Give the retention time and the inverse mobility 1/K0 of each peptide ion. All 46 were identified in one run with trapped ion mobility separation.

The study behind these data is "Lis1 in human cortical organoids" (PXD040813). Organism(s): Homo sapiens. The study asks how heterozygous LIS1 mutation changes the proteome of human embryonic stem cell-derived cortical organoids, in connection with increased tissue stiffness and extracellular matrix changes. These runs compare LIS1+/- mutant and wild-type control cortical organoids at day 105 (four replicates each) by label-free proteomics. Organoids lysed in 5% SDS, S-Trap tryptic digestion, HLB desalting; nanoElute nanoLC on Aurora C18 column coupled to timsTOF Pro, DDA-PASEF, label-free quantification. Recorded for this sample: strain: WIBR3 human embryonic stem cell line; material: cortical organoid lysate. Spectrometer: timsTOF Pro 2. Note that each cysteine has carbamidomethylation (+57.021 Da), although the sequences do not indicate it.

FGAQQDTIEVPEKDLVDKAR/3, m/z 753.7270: 45.5 min, 1/K0 0.894
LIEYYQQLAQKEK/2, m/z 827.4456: 40.1 min, 1/K0 1.093
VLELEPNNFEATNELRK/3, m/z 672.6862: 50.5 min, 1/K0 0.910
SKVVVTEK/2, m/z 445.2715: 3.9 min, 1/K0 0.776
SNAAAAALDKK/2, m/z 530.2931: 7.3 min, 1/K0 0.852
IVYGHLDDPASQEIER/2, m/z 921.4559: 40.1 min, 1/K0 1.093
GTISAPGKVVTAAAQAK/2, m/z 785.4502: 28.2 min, 1/K0 1.105
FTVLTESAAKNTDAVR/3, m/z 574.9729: 34.0 min, 1/K0 0.797
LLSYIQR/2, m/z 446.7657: 30.9 min, 1/K0 0.770
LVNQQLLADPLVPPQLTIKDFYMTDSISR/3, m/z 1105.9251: 90.9 min, 1/K0 1.065
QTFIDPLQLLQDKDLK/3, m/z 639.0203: 76.0 min, 1/K0 0.892
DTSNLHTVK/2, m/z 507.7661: 4.3 min, 1/K0 0.815
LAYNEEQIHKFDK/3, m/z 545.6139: 24.8 min, 1/K0 0.772
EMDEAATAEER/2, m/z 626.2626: 13.4 min, 1/K0 0.879
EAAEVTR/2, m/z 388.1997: 3.2 min, 1/K0 0.717
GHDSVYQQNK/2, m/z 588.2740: 2.7 min, 1/K0 0.843
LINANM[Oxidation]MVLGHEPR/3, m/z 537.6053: 38.5 min, 1/K0 0.823
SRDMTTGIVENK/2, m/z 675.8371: 15.8 min, 1/K0 0.934
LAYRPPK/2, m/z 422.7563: 9.1 min, 1/K0 0.781
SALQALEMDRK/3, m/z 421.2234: 29.4 min, 1/K0 0.721
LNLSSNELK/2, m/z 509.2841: 28.9 min, 1/K0 0.823
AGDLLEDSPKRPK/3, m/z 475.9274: 15.4 min, 1/K0 0.719
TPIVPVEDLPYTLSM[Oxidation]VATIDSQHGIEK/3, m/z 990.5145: 82.5 min, 1/K0 1.122
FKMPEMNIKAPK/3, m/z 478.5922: 40.4 min, 1/K0 0.774
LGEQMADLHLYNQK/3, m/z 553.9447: 44.4 min, 1/K0 0.831
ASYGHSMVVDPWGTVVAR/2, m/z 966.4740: 55.5 min, 1/K0 1.115
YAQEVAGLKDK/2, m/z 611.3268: 14.4 min, 1/K0 0.912
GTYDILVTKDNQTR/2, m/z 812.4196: 31.6 min, 1/K0 1.051
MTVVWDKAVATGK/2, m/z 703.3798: 37.2 min, 1/K0 0.982
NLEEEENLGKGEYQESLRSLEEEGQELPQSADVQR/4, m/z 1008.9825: 62.8 min, 1/K0 0.917
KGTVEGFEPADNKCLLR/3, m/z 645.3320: 34.4 min, 1/K0 0.898
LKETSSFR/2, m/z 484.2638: 7.8 min, 1/K0 0.823
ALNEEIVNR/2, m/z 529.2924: 23.6 min, 1/K0 0.835
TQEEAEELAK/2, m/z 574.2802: 13.2 min, 1/K0 0.880
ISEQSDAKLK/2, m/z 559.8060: 7.5 min, 1/K0 0.875
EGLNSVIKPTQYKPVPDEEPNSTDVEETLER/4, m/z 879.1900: 55.7 min, 1/K0 0.891
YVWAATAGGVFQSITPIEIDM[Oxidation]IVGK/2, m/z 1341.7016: 98.8 min, 1/K0 1.286
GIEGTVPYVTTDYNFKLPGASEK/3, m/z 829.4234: 63.6 min, 1/K0 0.950
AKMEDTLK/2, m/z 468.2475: 7.3 min, 1/K0 0.806
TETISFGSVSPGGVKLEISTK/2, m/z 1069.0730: 60.2 min, 1/K0 1.186
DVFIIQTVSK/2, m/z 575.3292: 54.3 min, 1/K0 0.854
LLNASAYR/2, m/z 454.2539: 20.9 min, 1/K0 0.787
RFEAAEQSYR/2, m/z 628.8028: 12.5 min, 1/K0 0.896
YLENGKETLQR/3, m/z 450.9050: 14.4 min, 1/K0 0.749
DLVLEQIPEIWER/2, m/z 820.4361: 83.4 min, 1/K0 1.001
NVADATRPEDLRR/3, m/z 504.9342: 14.8 min, 1/K0 0.761